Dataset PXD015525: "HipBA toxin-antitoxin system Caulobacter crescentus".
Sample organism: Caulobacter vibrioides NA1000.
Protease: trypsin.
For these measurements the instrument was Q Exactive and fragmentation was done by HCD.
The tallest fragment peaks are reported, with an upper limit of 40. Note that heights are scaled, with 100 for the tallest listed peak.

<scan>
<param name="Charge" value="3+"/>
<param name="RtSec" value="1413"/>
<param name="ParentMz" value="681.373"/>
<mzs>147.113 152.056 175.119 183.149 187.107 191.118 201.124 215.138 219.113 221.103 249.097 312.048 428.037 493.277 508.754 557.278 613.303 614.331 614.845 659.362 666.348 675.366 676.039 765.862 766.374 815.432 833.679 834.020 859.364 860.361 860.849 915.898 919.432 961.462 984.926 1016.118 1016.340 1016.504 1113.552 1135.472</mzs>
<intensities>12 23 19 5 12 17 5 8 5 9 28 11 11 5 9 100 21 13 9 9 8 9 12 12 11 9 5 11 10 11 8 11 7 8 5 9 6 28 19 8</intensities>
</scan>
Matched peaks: y1 = 175.12; y9^2 = 493.28; b2 = 201.12; b7 = 815.43; prec-18^3 = 675.37
Rank 1: LSRIETDLEAQLAAERAR
ID confidence: about even, 60%
Neutral mass: 2041.097 Da